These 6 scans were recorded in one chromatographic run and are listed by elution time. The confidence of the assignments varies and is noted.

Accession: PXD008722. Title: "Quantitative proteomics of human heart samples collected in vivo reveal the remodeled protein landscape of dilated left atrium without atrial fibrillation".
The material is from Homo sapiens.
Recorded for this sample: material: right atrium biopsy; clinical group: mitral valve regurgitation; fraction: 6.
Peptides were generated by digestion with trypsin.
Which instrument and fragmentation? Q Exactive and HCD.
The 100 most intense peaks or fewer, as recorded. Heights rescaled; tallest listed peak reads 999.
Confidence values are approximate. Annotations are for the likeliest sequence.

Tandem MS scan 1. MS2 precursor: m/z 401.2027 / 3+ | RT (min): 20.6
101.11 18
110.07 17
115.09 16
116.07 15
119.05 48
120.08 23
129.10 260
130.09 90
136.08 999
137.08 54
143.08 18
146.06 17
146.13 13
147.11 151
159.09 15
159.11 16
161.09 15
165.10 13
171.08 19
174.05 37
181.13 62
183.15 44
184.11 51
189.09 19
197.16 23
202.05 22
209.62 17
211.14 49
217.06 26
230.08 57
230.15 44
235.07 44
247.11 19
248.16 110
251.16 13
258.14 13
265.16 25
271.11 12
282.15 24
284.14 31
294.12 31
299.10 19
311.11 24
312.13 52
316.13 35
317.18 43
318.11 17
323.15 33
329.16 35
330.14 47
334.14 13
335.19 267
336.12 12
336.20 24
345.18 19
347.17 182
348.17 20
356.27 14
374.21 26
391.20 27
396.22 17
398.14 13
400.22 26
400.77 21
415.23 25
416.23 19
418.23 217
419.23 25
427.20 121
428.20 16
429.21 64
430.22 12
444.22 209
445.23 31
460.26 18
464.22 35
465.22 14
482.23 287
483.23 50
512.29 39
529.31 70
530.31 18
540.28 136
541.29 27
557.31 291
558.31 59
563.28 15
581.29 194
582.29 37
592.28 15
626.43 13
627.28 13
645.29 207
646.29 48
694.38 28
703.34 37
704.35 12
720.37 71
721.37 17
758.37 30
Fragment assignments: 147.11 [y1 +K]; 248.16 [y2 +T]; 335.19 [y3 +S]; 482.23 [y4 +M[Oxidation]]; 645.29 [y5 +Y]; 323.15 [y5 2+]; 758.37 [y6 +L]; 347.17 [b2 +KW[Dioxidation]]; 444.22 [b3 +P]; 557.31 [b4 +L]; 720.37 [b5 +Y]; 129.10 [y1-H2O]; 130.09 [y1-NH3]; 230.15 [y2-H2O]; 116.07 [y2-NH3 2+]; 317.18 [y3-H2O]; 159.09 [y3-H2O 2+]; 418.23 [y4-CH4SO]; 464.22 [y4-H2O]; 581.29 [y5-CH4SO]; 627.28 [y5-H2O]; 694.38 [y6-CH4SO]; 329.16 [b2-H2O]; 330.14 [b2-NH3]; 427.20 [b3-NH3]; 540.28 [b4-NH3]; 703.34 [b5-NH3]; 101.11 [a1]; 416.23 [a3]; 529.31 [a4]; 161.09 [internal ST-CO]; 171.08 [internal ST-H2O]; 183.15 [internal PL-CO]; 189.09 [internal ST]; 211.14 [internal PL]; 217.06 [internal M[Oxidation]S-H2O]; 235.07 [internal M[Oxidation]S]; 311.11 [internal YM[Oxidation]]; 316.13 [internal W[Dioxidation]P]; 318.11 [internal M[Oxidation]ST-H2O]; 336.12 [internal M[Oxidation]ST]; 398.14 [internal YM[Oxidation]S]; 429.21 [internal W[Dioxidation]PL]; 592.28 [internal W[Dioxidation]PLY]; 136.08 [imm Y]; 137.08 [imm Y isotope]; 336.20 [y3 isotope]; 348.17 [b2 isotope]; 419.23 [y4-CH4SO isotope]; 428.20 [b3-NH3 isotope]; 430.22 [internal W[Dioxidation]PL isotope]; 445.23 [b3 isotope]; 465.22 [y4-H2O isotope]; 483.23 [y4 isotope]; 530.31 [a4 isotope]; 541.29 [b4-NH3 isotope]; 558.31 [b4 isotope]; 582.29 [y5-CH4SO isotope]; 646.29 [y5 isotope]; 704.35 [b5-NH3 isotope]; 721.37 [b5 isotope]
Candidate: KW[Dioxidation]PLYM[Oxidation]STK, 90%
Elemental formula: C55H84N12O16S
Calculated mass: 1200.5849 Da
Source protein: Isocitrate dehydrogenase [NADP], mitochondrial (IDH2, P48735)

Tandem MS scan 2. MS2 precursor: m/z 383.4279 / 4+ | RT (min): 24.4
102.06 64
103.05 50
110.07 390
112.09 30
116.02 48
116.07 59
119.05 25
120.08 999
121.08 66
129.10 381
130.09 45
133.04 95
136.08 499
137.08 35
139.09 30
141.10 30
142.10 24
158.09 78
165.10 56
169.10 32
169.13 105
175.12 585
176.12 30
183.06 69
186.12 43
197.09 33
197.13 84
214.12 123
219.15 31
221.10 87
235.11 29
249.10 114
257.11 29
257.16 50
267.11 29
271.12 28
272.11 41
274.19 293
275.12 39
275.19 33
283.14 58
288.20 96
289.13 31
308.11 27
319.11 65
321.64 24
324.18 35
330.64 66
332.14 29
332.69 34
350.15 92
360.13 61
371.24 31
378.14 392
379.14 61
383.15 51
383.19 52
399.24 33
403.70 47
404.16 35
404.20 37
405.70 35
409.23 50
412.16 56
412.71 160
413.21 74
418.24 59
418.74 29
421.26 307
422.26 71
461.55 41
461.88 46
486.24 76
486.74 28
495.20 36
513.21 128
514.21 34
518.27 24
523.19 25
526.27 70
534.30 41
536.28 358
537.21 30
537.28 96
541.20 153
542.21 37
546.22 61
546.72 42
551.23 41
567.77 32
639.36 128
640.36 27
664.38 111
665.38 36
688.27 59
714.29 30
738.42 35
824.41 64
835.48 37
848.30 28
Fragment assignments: 175.12 [y1 +R]; 274.19 [y2 +V]; 421.26 [y3 +F]; 536.28 [y4 +D]; 664.38 [y5 +K]; 332.69 [y5 2+]; 824.41 [y6 +C[Carbamidomethyl]]; 412.71 [y6 2+]; 486.24 [y7 2+ +F]; 567.77 [y8 2+ +Y]; 158.09 [y1-NH3]; 257.16 [y2-NH3]; 518.27 [y4-H2O]; 324.18 [y5-NH3 2+]; 403.70 [y6-H2O 2+]; 404.20 [y6-NH3 2+]; 378.14 [b3-H2O]; 541.20 [b4-H2O]; 688.27 [b5-H2O]; 848.30 [b6-H2O]; 546.22 [b8-H2O 2+]; 102.06 [a1]; 249.10 [internal EH-H2O]; 267.11 [internal EH]; 289.13 [internal C[Carbamidomethyl]K]; 308.11 [internal FC[Carbamidomethyl]]; 404.16 [internal C[Carbamidomethyl]KD]; 551.23 [internal FC[Carbamidomethyl]KD]; 110.07 [imm H]; 112.09 [imm R-NH3]; 120.08 [imm F]; 133.04 [imm C(cam)]; 136.08 [imm Y]; 121.08 [imm F isotope]; 137.08 [imm Y isotope]; 176.12 [y1 isotope]; 275.19 [y2 isotope]; 379.14 [b3-H2O isotope]; 413.21 [y6 2+ isotope]; 422.26 [y3 isotope]; 486.74 [y7 2+ isotope]; 537.28 [y4 isotope]; 542.21 [b4-H2O isotope]; 546.72 [b8-H2O 2+ isotope]; 665.38 [y5 isotope]
Candidate: EEHYFC[Carbamidomethyl]KDFVR isolated at M+1, 99%
Elemental formula: C69H96N18O20S
Calculated mass: 1528.6769 Da
Source protein: ADP-ribose glycohydrolase MACROD1 (MACROD1, Q9BQ69)

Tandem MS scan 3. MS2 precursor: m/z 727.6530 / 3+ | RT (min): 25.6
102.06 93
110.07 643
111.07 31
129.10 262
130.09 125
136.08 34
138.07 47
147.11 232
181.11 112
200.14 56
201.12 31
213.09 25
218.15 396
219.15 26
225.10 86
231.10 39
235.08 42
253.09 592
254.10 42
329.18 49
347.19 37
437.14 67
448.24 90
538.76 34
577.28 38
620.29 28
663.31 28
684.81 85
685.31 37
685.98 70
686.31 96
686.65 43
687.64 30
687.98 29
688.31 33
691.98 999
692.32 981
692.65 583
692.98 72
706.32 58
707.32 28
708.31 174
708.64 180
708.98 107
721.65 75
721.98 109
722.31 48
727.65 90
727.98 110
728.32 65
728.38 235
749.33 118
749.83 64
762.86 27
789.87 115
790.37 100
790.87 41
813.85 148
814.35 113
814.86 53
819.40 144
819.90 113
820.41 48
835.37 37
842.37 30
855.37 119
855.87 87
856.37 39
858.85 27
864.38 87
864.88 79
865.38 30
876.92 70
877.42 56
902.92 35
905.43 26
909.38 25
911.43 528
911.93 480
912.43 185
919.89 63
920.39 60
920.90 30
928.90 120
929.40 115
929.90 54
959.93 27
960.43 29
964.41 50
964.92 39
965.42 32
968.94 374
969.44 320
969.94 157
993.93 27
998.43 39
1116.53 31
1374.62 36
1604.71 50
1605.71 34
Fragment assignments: no assignments
Candidate: no confident match

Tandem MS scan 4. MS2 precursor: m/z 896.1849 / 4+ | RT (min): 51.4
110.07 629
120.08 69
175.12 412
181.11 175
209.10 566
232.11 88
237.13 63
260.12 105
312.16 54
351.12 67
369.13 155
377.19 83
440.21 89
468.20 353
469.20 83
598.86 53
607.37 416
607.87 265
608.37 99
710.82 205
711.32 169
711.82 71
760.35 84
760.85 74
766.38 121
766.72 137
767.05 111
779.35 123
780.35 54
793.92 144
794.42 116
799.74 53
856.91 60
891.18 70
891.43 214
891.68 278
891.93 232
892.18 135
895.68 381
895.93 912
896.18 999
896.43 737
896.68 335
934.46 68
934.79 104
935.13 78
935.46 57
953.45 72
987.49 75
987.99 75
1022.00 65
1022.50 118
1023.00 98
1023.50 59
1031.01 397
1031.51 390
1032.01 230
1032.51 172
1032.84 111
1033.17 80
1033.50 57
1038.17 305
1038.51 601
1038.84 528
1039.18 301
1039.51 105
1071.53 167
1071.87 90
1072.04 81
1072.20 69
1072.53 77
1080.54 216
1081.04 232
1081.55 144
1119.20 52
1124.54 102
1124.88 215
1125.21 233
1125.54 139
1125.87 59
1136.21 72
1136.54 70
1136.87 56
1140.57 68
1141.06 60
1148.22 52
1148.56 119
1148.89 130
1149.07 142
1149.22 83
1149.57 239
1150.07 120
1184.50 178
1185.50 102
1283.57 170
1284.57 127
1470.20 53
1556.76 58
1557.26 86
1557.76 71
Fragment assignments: 175.12 [y1 +R]; 607.37 [y10 2+]; 793.92 [y13 2+ +EED]; 987.49 [y17 2+]; 1031.01 [y18 2+ +S]; 1080.54 [y19 2+ +V]; 1149.07 [y20 2+ +H]; 766.38 [y20 3+]; 934.46 [y24 3+]; 1556.76 [y27 2+ +PVD]; 1038.17 [y27 3+]; 1124.54 [y29 3+ +C[Carbamidomethyl]V]; 1148.22 [y30 3+ +A]; 209.10 [b2 +HA]; 369.13 [b3 +C[Carbamidomethyl]]; 468.20 [b4 +V]; 779.35 [b7 +PVD]; 1184.50 [b10 +FEE]; 1283.57 [b11 +V]; 710.82 [b12 2+ +H]; 760.35 [b13 2+ +V]; 598.86 [y10-NH3 2+]; 1022.00 [y18-H2O 2+]; 1022.50 [y18-NH3 2+]; 1071.53 [y19-H2O 2+]; 1140.57 [y20-NH3 2+]; 351.12 [b3-H2O]; 181.11 [a2]; 440.21 [a4]; 891.18 [precursor-H2O 4+]; 891.43 [precursor-NH3 4+]; 895.68 [precursor 4+]; 237.13 [internal VH]; 312.16 [internal PVD]; 110.07 [imm H]; 120.08 [imm F]; 469.20 [b4 isotope]; 607.87 [y10 2+ isotope]; 608.37 [y10 2+ 2nd isotope]; 711.32 [b12 2+ isotope]; 711.82 [b12 2+ 2nd isotope]; 760.85 [b13 2+ isotope]; 766.72 [y20 3+ isotope]; 767.05 [y20 3+ 2nd isotope]; 780.35 [b7 isotope]; 794.42 [y13 2+ isotope]; 891.68 [precursor-NH3 4+ isotope]; 891.93 [precursor-NH3 4+ 2nd isotope]; 892.18 [precursor-NH3 4+ 3rd isotope]; 895.93 [precursor 4+ isotope]; 896.18 [precursor 4+ 2nd isotope]; 896.43 [precursor 4+ 3rd isotope]; 934.79 [y24 3+ isotope]; 935.13 [y24 3+ 2nd isotope]; 935.46 [y24 3+ 3rd isotope]; 987.99 [y17 2+ isotope]; 1023.00 [y18-NH3 2+ isotope]; 1023.50 [y18-NH3 2+ 2nd isotope]; 1031.51 [y18 2+ isotope]; 1032.01 [y18 2+ 2nd isotope]; 1032.51 [y18 2+ 3rd isotope]; 1038.51 [y27 3+ isotope]; 1038.84 [y27 3+ 2nd isotope]; 1039.18 [y27 3+ 3rd isotope]; 1072.04 [y19-H2O 2+ isotope]; 1072.53 [y19-H2O 2+ 2nd isotope]; 1081.04 [y19 2+ isotope]; 1081.55 [y19 2+ 2nd isotope]; 1124.88 [y29 3+ isotope]; 1125.21 [y29 3+ 2nd isotope]; 1125.54 [y29 3+ 3rd isotope]; 1141.06 [y20-NH3 2+ isotope]; 1148.56 [y30 3+ isotope]; 1148.89 [y30 3+ 2nd isotope]; 1149.22 [y30 3+ 3rd isotope]; 1149.57 [y20 2+ isotope]; 1150.07 [y20 2+ 2nd isotope]; 1185.50 [b10 isotope]; 1284.57 [b11 isotope]; 1557.26 [y27 2+ isotope]; 1557.76 [y27 2+ 2nd isotope]
Candidate: HAC[Carbamidomethyl]VPVDFEEVHVSSNADEEDIRNAIMAIRR isolated at M+2, 99%
Elemental formula: C150H239N47O51S2
Calculated mass: 3578.6994 Da
Source protein: Isocitrate dehydrogenase [NAD] subunit gamma, mitochondrial (IDH3G, P51553)

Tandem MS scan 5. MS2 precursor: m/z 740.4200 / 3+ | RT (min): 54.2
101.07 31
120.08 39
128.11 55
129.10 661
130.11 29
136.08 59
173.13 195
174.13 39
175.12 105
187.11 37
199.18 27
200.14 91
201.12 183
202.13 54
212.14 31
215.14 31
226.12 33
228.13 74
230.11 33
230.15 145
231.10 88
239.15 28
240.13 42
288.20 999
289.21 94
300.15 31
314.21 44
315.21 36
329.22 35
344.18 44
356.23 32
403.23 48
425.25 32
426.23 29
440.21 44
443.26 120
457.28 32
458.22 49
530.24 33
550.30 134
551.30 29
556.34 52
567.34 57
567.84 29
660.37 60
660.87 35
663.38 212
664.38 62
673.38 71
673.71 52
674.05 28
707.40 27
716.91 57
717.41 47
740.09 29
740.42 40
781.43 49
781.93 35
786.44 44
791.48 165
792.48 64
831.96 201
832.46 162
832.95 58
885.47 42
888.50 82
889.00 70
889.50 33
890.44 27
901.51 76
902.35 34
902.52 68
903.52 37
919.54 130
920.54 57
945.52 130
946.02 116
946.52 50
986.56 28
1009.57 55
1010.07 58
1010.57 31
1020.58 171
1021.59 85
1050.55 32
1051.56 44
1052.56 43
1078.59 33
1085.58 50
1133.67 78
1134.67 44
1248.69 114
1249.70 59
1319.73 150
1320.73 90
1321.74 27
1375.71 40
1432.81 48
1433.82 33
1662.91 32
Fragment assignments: 175.12 [y1 +R]; 288.20 [y2 +L]; 403.23 [y3 +D]; 550.30 [y4 +F]; 663.38 [y5 +I]; 791.48 [y6 +K]; 919.54 [y7 +Q]; 1020.58 [y8 +T]; 1133.67 [y9 +L]; 567.34 [y9 2+]; 1248.69 [y10 +D]; 1319.73 [y11 +A]; 660.37 [y11 2+]; 1432.81 [y12 +I]; 716.91 [y12 2+]; 781.43 [y13 2+ +E]; 1662.91 [y14 +T]; 831.96 [y14 2+]; 888.50 [y15 2+ +I]; 945.52 [y16 2+ +N]; 1009.57 [y17 2+ +K]; 673.38 [y17 3+]; 201.12 [b2 +VT]; 329.22 [b3 +K]; 443.26 [b4 +N]; 556.34 [b5 +I]; 786.44 [b7 +TE]; 1085.58 [b10 +IAD]; 425.25 [b4-H2O]; 426.23 [b4-NH3]; 173.13 [a2]; 740.09 [precursor 3+]; 200.14 [internal NI-CO]; 212.14 [internal TK-H2O]; 215.14 [internal IT]; 228.13 [internal NI]; 230.11 [internal TQ]; 230.15 [internal TK]; 231.10 [internal TE]; 300.15 [internal IAD]; 344.18 [internal ITE]; 356.23 [internal KNI]; 457.28 [internal TKNI]; 458.22 [internal NITE]; 101.07 [imm Q]; 120.08 [imm F]; 174.13 [a2 isotope]; 202.13 [b2 isotope]; 289.21 [y2 isotope]; 551.30 [y4 isotope]; 567.84 [y9 2+ isotope]; 660.87 [y11 2+ isotope]; 664.38 [y5 isotope]; 673.71 [y17 3+ isotope]; 674.05 [y17 3+ 2nd isotope]; 717.41 [y12 2+ isotope]; 740.42 [precursor 3+ isotope]; 781.93 [y13 2+ isotope]; 792.48 [y6 isotope]; 832.46 [y14 2+ isotope]; 832.95 [y14 2+ 2nd isotope]; 889.00 [y15 2+ isotope]; 889.50 [y15 2+ 2nd isotope]; 920.54 [y7 isotope]; 946.02 [y16 2+ isotope]; 946.52 [y16 2+ 2nd isotope]; 1010.07 [y17 2+ isotope]; 1010.57 [y17 2+ 2nd isotope]; 1021.59 [y8 isotope]; 1134.67 [y9 isotope]; 1249.70 [y10 isotope]; 1320.73 [y11 isotope]; 1321.74 [y11 2nd isotope]; 1433.82 [y12 isotope]
Candidate: VTKNITEIADLTQKIFDLR isolated at M+1, 99%
Elemental formula: C99H168N26O31
Calculated mass: 2217.2369 Da
Source protein: Troponin I, cardiac muscle (TNNI3, P19429)

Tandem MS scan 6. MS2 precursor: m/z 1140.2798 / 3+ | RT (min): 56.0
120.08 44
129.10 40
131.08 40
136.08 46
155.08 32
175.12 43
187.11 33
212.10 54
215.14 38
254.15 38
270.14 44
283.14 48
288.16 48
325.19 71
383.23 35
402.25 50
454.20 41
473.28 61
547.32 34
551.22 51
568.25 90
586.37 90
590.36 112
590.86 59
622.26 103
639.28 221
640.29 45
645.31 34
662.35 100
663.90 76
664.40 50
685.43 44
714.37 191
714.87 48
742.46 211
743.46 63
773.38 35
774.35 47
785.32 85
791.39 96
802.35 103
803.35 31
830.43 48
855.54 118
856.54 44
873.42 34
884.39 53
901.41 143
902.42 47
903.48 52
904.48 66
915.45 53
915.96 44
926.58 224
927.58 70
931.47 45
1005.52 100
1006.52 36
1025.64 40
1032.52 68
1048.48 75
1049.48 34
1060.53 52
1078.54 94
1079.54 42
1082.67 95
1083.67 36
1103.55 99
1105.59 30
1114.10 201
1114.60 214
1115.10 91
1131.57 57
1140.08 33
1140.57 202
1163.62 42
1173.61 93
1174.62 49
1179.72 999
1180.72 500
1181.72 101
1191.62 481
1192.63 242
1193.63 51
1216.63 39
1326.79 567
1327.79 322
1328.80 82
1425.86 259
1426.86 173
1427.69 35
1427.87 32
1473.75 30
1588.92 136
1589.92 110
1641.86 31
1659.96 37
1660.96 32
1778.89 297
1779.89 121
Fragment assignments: 175.12 [y1 +R]; 402.25 [y4 +GGI]; 473.28 [y5 +A]; 586.37 [y6 +I]; 685.43 [y7 +V]; 742.46 [y8 +G]; 855.54 [y9 +L]; 926.58 [y10 +A]; 1025.64 [y11 +V]; 1082.67 [y12 +G]; 1179.72 [y13 +P]; 590.36 [y13 2+]; 1326.79 [y14 +F]; 663.90 [y14 2+]; 1425.86 [y15 +V]; 1588.92 [y16 +Y]; 1659.96 [y17 +A]; 1114.10 [y23 2+]; 187.11 [b2 +SV]; 288.16 [b3 +T]; 645.31 [b6 +LED]; 830.43 [b8 +GK]; 931.47 [b9 +T]; 1078.54 [b10 +F]; 1191.62 [b11 +I]; 1473.75 [b14 +PGQ]; 915.45 [b18 2+]; 1105.59 [y23-NH3 2+]; 270.14 [b3-H2O]; 383.23 [b4-H2O]; 1060.53 [b10-H2O]; 1173.61 [b11-H2O]; 903.48 [a9]; 1163.62 [a11]; 155.08 [internal PG]; 215.14 [internal TL]; 254.15 [internal PGV]; 283.14 [internal PGQ]; 325.19 [internal PGVA]; 454.20 [internal PGQGN]; 568.25 [internal PGQGNN]; 120.08 [imm F]; 136.08 [imm Y]; 590.86 [y13 2+ isotope]; 664.40 [y14 2+ isotope]; 743.46 [y8 isotope]; 856.54 [y9 isotope]; 904.48 [a9 isotope]; 915.96 [b18 2+ isotope]; 927.58 [y10 isotope]; 1079.54 [b10 isotope]; 1083.67 [y12 isotope]; 1114.60 [y23 2+ isotope]; 1115.10 [y23 2+ 2nd isotope]; 1174.62 [b11-H2O isotope]; 1180.72 [y13 isotope]; 1181.72 [y13 2nd isotope]; 1192.63 [b11 isotope]; 1193.63 [b11 2nd isotope]; 1327.79 [y14 isotope]; 1328.80 [y14 2nd isotope]; 1426.86 [y15 isotope]; 1427.87 [y15 2nd isotope]; 1589.92 [y16 isotope]; 1660.96 [y17 isotope]
Candidate: SVTLEDGKTFIPGQGNNAYVFPGVALGVIAGGIR isolated at M+1, 99%
Elemental formula: C155H245N41O46
Calculated mass: 3416.8092 Da
Source protein: NADP-dependent malic enzyme, mitochondrial (ME3, Q16798)